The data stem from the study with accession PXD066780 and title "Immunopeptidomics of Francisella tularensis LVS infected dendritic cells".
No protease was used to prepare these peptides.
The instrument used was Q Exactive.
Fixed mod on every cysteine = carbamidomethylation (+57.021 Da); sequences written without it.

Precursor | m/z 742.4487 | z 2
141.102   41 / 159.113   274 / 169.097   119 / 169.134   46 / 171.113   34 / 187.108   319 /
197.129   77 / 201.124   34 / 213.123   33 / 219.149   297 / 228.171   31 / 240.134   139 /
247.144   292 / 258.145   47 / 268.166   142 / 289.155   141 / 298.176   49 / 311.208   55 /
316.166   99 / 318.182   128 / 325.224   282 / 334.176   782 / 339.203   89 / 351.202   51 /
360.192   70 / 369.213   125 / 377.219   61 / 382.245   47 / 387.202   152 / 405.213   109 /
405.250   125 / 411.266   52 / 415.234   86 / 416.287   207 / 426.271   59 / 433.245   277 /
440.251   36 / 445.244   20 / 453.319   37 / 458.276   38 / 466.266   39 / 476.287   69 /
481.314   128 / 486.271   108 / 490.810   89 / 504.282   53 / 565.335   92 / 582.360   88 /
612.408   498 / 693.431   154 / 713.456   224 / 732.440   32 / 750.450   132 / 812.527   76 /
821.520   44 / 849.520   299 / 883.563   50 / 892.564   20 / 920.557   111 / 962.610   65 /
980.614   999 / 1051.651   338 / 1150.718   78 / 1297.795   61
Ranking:
#1 SVFVAPAVTPVKGVL - 0.99
PTMs: none | Formula: C71H118N16O18 | Precursor mass error: +1.2 ppm | Matched intensity: 80% | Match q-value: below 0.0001 | Protein: Cyclic GMP-AMP phosphodiesterase SMPDL3A (Smpdl3a, P70158) | Residues: 309-323 | Precursor neutral mass: 1482.883 Da | Stretches of unproven order: S1-V2, P10-V11, K12-L15
Assigned peaks: 416.287 y4; 612.408 y6; 713.456 y7; 812.527 y8; 883.563 y9; 980.614 y10; 490.810 y10²⁺; 1051.651 y11; 1150.718 y12; 1297.795 y13; 187.108 b2; 334.176 b3; 433.245 b4; 504.282 b5; 962.610 y10-H2O; 169.097 b2-H2O; 316.166 b3-H2O; 415.234 b4-H2O; 486.271 b5-H2O; 159.113 a2; 405.250 a4; 476.287 a5; 169.134 internal PV-CO; 171.113 internal VA; 197.129 internal PV; 201.124 internal VT; 219.149 internal VF-CO; 228.171 internal VK; 240.134 internal APA; 247.144 internal VF; 268.166 internal VAP; 298.176 internal VTP; 318.182 internal FVA; 325.224 internal PVK; 339.203 internal VAPA; 369.213 internal PAVT; 382.245 internal PVKG; 426.271 internal TPVK; 466.266 internal PAVTP; 481.314 internal PVKGV; 565.335 internal PAVTPV